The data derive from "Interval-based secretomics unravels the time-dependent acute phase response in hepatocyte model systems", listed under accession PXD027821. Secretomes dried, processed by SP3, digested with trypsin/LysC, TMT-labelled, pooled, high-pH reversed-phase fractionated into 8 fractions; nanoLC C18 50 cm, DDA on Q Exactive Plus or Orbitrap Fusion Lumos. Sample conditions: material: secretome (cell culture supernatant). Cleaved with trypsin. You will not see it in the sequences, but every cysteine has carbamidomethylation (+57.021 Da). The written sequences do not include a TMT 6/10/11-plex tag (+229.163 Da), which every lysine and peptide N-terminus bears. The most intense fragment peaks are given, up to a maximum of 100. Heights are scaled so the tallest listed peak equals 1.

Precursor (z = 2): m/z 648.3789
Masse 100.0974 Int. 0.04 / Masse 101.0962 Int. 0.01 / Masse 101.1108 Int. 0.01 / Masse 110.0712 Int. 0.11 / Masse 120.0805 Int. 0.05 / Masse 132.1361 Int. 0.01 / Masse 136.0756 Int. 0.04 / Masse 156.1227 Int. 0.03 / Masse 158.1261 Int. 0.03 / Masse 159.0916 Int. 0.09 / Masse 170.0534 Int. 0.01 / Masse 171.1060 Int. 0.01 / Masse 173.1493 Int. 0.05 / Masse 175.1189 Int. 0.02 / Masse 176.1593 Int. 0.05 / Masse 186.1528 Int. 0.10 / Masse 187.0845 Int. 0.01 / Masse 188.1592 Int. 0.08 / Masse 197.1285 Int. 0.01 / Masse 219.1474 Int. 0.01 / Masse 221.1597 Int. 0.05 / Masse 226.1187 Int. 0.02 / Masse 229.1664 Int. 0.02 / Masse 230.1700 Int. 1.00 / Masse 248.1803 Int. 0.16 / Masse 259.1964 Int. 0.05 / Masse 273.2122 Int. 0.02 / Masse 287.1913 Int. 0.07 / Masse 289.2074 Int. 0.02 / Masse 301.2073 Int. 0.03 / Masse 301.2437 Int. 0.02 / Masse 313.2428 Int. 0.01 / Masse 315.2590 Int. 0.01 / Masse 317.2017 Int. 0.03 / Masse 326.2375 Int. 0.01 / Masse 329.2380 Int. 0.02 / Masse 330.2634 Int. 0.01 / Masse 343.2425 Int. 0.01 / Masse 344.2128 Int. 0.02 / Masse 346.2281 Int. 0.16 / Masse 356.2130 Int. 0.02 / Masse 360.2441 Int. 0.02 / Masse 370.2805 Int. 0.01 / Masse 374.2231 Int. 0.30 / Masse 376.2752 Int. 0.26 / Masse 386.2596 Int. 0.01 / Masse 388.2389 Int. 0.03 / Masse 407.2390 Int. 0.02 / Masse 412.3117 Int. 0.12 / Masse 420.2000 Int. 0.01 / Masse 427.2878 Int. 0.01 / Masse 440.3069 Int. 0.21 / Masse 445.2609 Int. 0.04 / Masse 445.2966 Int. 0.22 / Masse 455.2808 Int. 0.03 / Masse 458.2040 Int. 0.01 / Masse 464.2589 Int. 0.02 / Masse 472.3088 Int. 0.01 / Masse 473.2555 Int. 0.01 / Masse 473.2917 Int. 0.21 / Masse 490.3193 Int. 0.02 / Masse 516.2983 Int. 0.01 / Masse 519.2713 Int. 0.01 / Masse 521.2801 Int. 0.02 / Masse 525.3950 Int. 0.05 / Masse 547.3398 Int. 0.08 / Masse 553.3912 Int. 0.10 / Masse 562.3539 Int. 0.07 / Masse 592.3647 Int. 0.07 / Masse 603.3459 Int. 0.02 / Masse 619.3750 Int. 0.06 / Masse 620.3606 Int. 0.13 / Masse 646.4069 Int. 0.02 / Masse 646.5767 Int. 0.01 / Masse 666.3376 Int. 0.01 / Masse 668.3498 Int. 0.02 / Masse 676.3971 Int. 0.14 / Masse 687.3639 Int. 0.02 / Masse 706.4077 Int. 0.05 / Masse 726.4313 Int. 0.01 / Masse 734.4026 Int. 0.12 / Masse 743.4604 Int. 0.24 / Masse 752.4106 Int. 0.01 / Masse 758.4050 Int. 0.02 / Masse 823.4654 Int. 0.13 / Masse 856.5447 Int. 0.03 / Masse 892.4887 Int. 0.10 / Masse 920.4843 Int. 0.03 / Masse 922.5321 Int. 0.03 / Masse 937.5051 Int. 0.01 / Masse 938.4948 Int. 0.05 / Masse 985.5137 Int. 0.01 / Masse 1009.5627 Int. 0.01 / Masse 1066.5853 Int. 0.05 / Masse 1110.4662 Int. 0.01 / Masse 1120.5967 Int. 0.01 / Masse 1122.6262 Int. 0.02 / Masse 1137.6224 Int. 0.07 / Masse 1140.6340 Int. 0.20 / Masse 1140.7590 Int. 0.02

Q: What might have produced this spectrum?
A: GSVFGGWK - 99%

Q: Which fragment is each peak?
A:
cleaved tag	230.17
b2	374.22
y1	376.28
a3	445.30
b3	473.29
a2	346.23
y4	676.40
y5	823.47
b4	620.36
b6	734.40
a7	892.49
imm W	159.09
b1	287.19
y2	562.35
a4	592.36
y3	619.38
imm F	120.08
a1	259.20
a6	706.41
b7	920.48
y6	922.53
b3-H2O	455.28
b2-H2O	356.21
y7	1009.56